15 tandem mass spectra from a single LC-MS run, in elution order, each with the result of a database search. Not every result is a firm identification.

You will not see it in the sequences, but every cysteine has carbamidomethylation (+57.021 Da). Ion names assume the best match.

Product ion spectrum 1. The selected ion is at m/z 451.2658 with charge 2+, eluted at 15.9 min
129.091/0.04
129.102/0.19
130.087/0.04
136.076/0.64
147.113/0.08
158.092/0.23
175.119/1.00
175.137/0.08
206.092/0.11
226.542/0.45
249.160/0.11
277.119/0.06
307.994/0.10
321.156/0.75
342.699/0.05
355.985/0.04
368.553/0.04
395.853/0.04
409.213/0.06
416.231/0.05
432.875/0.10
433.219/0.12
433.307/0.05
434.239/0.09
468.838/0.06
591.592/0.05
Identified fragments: none made
Candidates: no reliable match
Precursor neutral mass: 900.517 Da

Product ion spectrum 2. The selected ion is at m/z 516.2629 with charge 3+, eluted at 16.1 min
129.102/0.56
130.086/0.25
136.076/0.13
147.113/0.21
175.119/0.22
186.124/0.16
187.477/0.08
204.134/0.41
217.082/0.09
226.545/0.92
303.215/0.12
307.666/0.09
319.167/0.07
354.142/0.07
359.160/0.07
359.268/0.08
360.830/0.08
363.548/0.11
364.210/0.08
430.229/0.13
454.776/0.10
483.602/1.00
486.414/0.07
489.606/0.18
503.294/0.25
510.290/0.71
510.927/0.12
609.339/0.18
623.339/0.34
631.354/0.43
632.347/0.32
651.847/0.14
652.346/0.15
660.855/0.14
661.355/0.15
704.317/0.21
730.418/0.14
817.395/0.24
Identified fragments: none made
Candidates: unknown
Precursor neutral mass: 1545.767 Da

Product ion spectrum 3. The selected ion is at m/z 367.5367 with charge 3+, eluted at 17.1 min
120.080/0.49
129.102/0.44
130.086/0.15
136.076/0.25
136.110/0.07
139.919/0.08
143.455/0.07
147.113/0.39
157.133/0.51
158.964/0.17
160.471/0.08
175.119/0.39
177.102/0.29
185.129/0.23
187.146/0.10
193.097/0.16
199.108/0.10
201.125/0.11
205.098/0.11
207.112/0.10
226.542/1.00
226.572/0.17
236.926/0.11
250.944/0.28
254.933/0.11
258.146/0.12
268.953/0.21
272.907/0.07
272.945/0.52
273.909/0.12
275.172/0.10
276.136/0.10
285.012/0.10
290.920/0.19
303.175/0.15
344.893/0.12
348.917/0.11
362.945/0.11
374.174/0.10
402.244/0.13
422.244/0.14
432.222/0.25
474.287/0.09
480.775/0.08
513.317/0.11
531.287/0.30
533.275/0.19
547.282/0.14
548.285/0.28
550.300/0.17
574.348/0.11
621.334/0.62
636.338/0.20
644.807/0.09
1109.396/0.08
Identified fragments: none made
Candidates: no confident match
Precursor neutral mass: 1099.588 Da

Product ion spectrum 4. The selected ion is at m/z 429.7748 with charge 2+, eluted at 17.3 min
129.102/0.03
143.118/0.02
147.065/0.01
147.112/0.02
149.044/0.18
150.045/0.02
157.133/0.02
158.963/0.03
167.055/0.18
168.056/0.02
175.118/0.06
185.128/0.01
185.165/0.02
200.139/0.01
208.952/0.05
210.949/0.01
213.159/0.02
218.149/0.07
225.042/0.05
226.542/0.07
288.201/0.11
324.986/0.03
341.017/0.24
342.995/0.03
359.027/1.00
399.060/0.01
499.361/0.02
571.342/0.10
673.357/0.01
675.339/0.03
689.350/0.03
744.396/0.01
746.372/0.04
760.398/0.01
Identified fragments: none made
Candidates: no confident match
Precursor neutral mass: 857.535 Da

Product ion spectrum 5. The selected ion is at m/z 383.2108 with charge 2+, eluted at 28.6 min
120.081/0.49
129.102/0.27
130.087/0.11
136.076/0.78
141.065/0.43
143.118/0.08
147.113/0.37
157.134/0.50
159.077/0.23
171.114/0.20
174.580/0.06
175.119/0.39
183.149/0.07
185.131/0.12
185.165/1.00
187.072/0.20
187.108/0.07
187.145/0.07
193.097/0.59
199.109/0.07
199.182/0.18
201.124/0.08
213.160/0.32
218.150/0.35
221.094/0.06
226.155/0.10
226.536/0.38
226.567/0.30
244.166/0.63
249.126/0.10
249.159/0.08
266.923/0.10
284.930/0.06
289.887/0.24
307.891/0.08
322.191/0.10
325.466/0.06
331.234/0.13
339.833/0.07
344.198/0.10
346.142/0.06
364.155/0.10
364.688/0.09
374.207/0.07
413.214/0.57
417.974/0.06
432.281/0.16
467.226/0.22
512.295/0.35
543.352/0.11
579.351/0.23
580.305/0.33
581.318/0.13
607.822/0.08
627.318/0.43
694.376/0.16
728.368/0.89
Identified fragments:
  120.081 immonium F
  129.102 y1-H2O
  130.087 y1-NH3
  147.113 y1
  159.077 a2
  187.072 b2
  201.124 y2-NH3
  218.150 y2
  331.234 y3
  374.207 prec-H2O²⁺
  432.281 y4
  579.351 y5
  694.376 y6
Candidates:
1. ADFTIAK | highly likely
Mods: none | Precursor neutral mass: 764.407 Da

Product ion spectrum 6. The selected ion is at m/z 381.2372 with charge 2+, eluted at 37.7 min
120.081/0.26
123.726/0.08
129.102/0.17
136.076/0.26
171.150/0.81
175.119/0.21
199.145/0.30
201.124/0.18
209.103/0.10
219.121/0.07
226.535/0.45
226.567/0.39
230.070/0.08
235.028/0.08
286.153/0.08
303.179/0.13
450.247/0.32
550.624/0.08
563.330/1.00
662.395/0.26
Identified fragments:
  120.081 immonium F
  171.150 a2
  175.119 y1
  199.145 b2
  563.330 y5
  662.395 y6
Candidates:
1. VVAFVAR | about even
Precursor neutral mass: 760.460 Da

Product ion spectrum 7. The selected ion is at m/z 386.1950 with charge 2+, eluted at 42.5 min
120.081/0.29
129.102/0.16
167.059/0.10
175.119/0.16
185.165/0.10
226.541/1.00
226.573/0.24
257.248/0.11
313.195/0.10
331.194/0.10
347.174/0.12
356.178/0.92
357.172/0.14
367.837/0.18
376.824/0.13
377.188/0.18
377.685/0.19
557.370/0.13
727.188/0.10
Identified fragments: none made
Candidates: unassigned
Precursor neutral mass: 770.375 Da

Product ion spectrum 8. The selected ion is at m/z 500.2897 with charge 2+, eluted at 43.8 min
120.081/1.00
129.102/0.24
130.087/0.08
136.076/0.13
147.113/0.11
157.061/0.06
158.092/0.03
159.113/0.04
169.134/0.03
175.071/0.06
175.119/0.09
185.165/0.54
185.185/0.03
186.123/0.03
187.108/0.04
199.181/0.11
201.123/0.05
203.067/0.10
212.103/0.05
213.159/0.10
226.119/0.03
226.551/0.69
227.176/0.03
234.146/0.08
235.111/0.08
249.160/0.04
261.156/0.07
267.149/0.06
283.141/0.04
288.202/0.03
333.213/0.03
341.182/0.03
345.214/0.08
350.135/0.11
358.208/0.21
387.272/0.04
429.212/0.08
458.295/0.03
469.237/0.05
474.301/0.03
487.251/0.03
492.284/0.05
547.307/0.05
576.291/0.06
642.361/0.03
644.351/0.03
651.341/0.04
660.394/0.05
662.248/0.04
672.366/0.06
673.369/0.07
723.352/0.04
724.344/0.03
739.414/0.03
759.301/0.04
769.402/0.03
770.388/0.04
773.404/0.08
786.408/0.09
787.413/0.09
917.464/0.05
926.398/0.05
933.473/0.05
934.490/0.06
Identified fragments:
  129.102 y1-H2O
  130.087 y1-NH3
  147.113 y1
  199.181 a2
  227.176 b2
  345.214 y3
  458.295 y4
  773.404 y7
Candidates:
1. LLEADLPTK | more likely than not
Precursor neutral mass: 998.565 Da
Probable co-eluting peptide: LVSDFFNGKEPNK (3+), giving b2 213.159, y2 261.156, y3 358.208, y4 487.251, y6 672.366, y7 786.408, y8 933.473

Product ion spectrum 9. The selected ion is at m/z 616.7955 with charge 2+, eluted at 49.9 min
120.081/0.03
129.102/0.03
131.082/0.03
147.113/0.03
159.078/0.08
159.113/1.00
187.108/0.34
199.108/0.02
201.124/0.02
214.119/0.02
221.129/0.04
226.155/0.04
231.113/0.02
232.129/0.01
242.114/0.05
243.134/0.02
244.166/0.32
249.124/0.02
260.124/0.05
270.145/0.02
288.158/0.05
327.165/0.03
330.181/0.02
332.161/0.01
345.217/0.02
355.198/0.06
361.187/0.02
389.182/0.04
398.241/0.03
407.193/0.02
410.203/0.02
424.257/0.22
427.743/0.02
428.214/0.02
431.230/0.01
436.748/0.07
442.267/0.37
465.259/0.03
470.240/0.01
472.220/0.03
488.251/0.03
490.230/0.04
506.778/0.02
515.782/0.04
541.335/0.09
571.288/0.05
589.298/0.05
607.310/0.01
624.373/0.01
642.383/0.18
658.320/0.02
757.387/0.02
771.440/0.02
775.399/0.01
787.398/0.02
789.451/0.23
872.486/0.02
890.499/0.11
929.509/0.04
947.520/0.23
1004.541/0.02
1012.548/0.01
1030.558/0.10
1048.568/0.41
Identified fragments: none made
Candidates: unknown
Precursor neutral mass: 1231.576 Da

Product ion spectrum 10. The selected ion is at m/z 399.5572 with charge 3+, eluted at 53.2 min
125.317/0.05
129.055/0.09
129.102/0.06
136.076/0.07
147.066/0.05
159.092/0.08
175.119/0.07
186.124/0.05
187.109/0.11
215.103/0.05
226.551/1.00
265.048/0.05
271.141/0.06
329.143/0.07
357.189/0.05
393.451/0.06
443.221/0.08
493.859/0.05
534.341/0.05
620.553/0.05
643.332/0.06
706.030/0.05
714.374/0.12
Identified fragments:
  175.119 y1
  443.221 y3
  643.332 y5
  714.374 y6
Candidates:
1. IGVNVASLMHR | highly likely
Mods: none | Precursor neutral mass: 1195.650 Da

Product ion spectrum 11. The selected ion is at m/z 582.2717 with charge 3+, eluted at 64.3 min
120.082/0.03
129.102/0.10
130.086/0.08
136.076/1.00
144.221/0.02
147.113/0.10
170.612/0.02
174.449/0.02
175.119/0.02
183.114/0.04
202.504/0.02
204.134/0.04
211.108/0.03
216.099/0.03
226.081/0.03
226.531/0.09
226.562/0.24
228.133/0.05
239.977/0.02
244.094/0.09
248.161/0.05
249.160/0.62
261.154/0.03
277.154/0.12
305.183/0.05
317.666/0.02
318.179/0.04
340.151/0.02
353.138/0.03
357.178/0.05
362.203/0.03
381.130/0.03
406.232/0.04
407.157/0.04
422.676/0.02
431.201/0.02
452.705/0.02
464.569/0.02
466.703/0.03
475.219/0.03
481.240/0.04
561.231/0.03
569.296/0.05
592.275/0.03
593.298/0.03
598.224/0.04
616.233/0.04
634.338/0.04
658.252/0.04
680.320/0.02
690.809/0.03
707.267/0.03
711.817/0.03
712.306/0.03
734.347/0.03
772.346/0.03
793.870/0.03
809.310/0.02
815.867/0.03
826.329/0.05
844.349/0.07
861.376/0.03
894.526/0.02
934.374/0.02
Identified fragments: none made
Candidates: no confident match
Precursor neutral mass: 1743.793 Da

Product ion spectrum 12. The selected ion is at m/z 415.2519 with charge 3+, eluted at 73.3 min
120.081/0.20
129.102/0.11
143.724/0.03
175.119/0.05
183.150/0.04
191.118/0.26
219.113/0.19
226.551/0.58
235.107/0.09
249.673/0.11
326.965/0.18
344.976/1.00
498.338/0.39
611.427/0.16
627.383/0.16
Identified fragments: none made
Candidates: no confident match
Precursor neutral mass: 1242.734 Da

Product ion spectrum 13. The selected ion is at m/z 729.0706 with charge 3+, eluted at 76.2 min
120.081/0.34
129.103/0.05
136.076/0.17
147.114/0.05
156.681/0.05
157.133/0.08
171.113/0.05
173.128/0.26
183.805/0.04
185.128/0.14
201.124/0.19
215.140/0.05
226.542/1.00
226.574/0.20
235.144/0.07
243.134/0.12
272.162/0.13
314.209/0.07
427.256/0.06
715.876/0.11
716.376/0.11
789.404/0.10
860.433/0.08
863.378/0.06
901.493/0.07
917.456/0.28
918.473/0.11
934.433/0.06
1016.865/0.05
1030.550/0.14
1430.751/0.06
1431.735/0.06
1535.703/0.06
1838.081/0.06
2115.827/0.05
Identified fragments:
  129.103 y1-H2O
  147.114 y1
  173.128 a2
  201.124 b2
  272.162 b3
  715.876 y13²⁺
  716.376 y13²⁺ 13C
  917.456 y8-NH3
  1430.751 y13
Candidates:
1. SIAIVVTAPGKVDETVEDLTK | about even
Precursor neutral mass: 2184.190 Da

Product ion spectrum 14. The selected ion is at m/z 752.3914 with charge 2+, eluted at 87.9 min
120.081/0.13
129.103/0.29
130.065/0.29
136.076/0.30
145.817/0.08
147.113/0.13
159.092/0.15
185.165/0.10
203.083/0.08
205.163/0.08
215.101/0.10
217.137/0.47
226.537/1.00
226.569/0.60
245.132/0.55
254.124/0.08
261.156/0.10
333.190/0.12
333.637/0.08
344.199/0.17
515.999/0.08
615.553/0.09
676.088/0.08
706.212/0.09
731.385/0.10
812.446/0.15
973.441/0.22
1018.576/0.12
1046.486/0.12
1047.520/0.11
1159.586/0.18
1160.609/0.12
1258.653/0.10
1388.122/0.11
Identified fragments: none made
Candidates: no reliable match
Precursor neutral mass: 1502.768 Da

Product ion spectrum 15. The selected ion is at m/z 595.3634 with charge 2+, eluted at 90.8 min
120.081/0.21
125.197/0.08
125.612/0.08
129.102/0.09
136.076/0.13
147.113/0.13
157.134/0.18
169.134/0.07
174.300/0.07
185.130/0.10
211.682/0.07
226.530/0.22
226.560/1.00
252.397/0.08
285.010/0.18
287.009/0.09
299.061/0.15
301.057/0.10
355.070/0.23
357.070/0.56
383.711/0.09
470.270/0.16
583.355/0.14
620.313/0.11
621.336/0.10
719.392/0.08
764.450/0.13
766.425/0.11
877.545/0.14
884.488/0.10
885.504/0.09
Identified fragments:
  129.102 y1-H2O
  136.076 immonium Y
  147.113 y1
  157.134 a2
  185.130 b2
  764.450 y6
  877.545 y7
Candidates:
1. ALQLLEYLVK | highly likely
Mods: none | Precursor neutral mass: 1188.712 Da

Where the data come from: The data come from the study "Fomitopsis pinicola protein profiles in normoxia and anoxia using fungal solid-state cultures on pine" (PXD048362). The origin of the sample is Fomitopsis pinicola. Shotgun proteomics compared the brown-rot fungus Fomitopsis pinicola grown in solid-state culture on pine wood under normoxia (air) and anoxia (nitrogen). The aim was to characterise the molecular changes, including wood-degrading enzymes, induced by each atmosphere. Protease: trypsin. The data come from Orbitrap Exploris 480.